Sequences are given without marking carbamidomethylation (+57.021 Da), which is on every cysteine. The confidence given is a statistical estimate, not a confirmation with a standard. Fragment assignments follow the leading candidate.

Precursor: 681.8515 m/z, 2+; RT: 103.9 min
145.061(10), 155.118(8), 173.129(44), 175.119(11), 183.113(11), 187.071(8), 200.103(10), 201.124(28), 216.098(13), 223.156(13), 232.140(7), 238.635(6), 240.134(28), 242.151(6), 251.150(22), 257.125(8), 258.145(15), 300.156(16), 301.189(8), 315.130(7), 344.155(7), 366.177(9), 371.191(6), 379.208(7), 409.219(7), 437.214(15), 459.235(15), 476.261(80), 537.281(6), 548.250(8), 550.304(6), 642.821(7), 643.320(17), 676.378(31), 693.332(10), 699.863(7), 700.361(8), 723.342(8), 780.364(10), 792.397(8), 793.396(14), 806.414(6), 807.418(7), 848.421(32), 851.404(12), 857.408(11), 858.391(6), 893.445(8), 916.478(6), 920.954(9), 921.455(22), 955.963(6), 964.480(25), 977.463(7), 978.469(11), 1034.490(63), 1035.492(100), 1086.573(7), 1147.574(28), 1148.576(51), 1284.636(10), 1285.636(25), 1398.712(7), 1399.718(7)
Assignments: 175.12 = y1 | 232.14 = y2 | 537.28 = y5 | 723.34 = y7 | 851.40 = y8 | 964.48 = y9 | 187.07 = b2 | 300.16 = b3
Assignment: DALVLQADAFSGR, probability 90%
Formula: C59H95N17O20; Calculated monoisotopic mass: 1361.6939 Da; Intensity explained: 9%; Backbone bonds with an ion: 8 of 12; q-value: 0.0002; Precursor neutral mass: 1361.688 Da; Residues the ladder does not order: D1-A2, A7-D8, A9-S11

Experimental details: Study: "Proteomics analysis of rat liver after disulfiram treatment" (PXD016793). Sample species: Rattus norvegicus. Sample details: strain: Sprague-Dawley; material: liver; treatment: disulfiram; dose: 100 mg/kg body weight; medium: standard diet; time: 12 weeks. The protease used was trypsin. Data were collected with HCD fragmentation on Q Exactive.